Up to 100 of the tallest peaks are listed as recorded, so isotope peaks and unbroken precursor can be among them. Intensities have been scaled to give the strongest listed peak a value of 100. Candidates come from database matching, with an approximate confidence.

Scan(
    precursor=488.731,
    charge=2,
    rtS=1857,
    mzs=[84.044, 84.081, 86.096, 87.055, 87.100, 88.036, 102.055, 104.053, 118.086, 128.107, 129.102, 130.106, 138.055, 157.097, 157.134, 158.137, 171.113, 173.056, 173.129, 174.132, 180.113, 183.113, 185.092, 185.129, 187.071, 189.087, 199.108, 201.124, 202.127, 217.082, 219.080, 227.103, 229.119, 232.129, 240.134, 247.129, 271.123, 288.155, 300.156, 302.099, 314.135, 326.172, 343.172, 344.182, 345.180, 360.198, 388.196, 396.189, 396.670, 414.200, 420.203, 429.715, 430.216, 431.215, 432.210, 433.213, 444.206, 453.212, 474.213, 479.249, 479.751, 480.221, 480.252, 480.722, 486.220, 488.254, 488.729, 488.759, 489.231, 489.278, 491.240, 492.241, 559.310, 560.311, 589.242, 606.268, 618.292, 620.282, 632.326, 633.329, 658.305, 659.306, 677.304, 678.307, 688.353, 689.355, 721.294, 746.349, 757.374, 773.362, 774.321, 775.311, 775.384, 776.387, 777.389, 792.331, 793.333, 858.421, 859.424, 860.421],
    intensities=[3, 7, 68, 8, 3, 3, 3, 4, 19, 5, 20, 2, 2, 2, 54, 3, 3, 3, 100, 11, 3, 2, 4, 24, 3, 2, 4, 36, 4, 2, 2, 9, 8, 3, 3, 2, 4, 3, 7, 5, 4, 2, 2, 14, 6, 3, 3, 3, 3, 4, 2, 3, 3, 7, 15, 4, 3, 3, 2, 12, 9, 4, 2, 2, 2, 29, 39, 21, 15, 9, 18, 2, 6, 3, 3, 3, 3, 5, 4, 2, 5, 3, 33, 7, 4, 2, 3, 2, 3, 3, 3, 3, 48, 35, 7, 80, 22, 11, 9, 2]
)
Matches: {"ALDGEMRNA": 0.99}
Chemical formula: C38H65N13O15S
Calculated mass: 975.4444 Da
Intensity explained: 48%
Bond coverage: 8 of 8
Protein: Squalene synthase (FDFT1, P37268)
Residues: 60-68
Protein's organism: Homo sapiens
Order taken from the database: none
Marked peaks: 792.33 -> y(7); 86.10 -> Imm-L/I; 157.13 -> a(2); 488.73 -> parent(2+); 201.12 -> LD-CO internal; 677.30 -> y(6); 185.13 -> b(2); 793.33 -> y(7) 13C; 491.24 -> y(4); 489.23 -> parent(2+) 13C; 229.12 -> LD internal; 87.06 -> Imm-N; 678.31 -> y(6) 13C; 300.16 -> b(3); 302.10 -> DGE internal; 620.28 -> y(5); 202.13 -> LD-CO internal 13C; 104.05 -> Imm-M; 480.22 -> parent-NH3(2+); 774.32 -> y(7)-H2O; 453.21 -> y(8)(2+); 84.04 -> Imm-E-H2O; 102.06 -> Imm-E; 396.67 -> y(7)(2+); 158.14 -> a(2) 13C; 444.21 -> b(8)(2+); 775.31 -> y(7)-NH3; 87.10 -> Imm-L/I 13C; 187.07 -> y(2)-NH3; 360.20 -> y(3); 773.36 -> b(7); 173.06 -> DG internal; 492.24 -> y(4) 13C; 474.21 -> y(4)-NH3; 480.72 -> parent-NH3(2+) 13C; 343.17 -> y(3)-NH3; 486.22 -> b(5)

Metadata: The origin of the sample is Homo sapiens. Experimental condition: run type: fraction series; strain: SK-N-MC expressing HLA-A*02:01; material: cells; health: Ewing sarcoma; treatment: interferon gamma; dose: 100 IU/mL; time: 24 h; extract: HLA class I peptides (bb7.2 immunoprecipitation); fraction: 1. The experiment did not involve protease digestion of the sample. Fragment spectra were generated by HCD and measured on Orbitrap Fusion.